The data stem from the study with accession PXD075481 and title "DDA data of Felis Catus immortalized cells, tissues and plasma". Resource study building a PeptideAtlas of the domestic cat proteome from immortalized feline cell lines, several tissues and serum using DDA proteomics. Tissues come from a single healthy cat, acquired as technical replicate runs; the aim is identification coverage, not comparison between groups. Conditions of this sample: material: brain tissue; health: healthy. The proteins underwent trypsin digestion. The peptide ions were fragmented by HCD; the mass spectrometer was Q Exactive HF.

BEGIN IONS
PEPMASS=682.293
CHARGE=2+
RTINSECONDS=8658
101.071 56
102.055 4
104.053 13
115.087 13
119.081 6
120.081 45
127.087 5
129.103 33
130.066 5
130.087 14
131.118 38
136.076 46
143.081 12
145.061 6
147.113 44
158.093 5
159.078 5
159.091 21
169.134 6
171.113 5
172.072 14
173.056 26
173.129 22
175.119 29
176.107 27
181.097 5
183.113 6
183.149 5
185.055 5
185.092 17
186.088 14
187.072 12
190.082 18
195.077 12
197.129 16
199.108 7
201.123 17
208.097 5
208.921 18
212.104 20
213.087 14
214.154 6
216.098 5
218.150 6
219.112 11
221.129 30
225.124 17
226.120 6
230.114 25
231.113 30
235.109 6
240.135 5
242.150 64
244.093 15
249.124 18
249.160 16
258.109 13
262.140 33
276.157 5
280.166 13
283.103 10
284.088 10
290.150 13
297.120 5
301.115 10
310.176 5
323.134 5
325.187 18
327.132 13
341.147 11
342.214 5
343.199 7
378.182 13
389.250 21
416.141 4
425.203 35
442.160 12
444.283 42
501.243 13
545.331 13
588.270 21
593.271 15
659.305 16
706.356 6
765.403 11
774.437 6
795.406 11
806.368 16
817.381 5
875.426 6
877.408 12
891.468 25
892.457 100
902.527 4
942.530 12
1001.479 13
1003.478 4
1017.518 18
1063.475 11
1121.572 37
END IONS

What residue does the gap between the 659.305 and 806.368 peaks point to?
The gap is 147.063, which matches phenylalanine (F), residue mass 147.068.

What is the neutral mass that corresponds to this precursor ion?
Multiplying (m/z − 1.00728) by 2 gives a neutral mass of 1362.571 Da.

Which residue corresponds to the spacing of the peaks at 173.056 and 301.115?
The gap comes to 128.059. The residue that fits is glutamine (Q), residue mass 128.059.

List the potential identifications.
DGQDAAFAYYDK
Match probability: 0.99

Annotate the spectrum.
101.071 (Q immonium), 120.081 (F immonium), 129.103 (y1-H2O), 130.087 (y1-NH3), 136.076 (Y immonium), 145.061 (a2), 147.113 (y1), 173.056 (b2), 258.109 (internal DAA), 262.140 (y2), 283.103 (b3-H2O), 284.088 (b3-NH3), 290.150 (internal AAF), 301.115 (b3), 416.141 (b4), 425.203 (y3), 442.160 (internal YYD), 588.270 (y4), 659.305 (y5), 806.368 (y6), 877.408 (y7), 1063.475 (y9)
Probably mixed in: FTVDQTQTPSLK (2+, m/z 682.86): 249.124 (b2), 444.283 (y4), 545.331 (y5), 774.437 (y7), 1017.518 (y9)